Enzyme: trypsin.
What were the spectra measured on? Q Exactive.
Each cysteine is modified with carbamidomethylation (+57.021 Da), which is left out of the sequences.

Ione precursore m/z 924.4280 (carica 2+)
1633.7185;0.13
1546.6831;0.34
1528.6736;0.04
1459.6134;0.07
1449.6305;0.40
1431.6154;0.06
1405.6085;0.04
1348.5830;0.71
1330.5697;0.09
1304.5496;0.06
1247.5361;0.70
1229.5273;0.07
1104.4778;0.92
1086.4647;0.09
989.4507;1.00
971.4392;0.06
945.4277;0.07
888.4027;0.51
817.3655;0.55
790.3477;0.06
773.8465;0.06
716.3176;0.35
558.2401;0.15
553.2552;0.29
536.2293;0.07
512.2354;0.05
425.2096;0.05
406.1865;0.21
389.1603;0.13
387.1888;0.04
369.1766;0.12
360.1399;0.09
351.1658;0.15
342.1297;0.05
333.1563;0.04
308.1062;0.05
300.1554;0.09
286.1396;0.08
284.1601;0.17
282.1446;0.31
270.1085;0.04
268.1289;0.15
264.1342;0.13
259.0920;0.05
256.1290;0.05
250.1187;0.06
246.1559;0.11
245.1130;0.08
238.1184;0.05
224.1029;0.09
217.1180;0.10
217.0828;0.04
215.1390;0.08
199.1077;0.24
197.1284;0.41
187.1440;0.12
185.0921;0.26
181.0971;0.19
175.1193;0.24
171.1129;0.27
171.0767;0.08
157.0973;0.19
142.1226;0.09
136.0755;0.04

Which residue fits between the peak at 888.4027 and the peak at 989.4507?
Difference 101.0480, in line with threonine (T) (residue mass 101.0477).

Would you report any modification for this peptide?
None to report.

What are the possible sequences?
ITTPTTEDTATYFCAR (confidence 0.99)

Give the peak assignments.
175.1193 y1, 246.1559 y2, 406.1865 y3, 553.2552 y4, 716.3176 y5, 817.3655 y6, 888.4027 y7, 989.4507 y8, 1104.4778 y9, 1633.7185 y14, 215.1390 b2, 389.1603 y3-NH3, 536.2293 y4-NH3, 971.4392 y8-H2O, 1086.4647 y9-H2O, 197.1284 b2-H2O, 187.1440 a2, 171.1129 internal-TP-CO, 181.0971 internal-TP-H2O, 199.1077 internal-TP, 217.0828 internal-DT, 282.1446 internal-TTP-H2O, 300.1554 internal-TTP, 308.1062 internal-FC, 136.0755 immonium Y

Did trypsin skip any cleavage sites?
No, none.

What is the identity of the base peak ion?
m/z 989.4507, ion y8, the last 8 residues (TATYFCAR), charge 1+.

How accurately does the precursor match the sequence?
From the calculated m/z, 924.4276, an error of +0.4 ppm follows.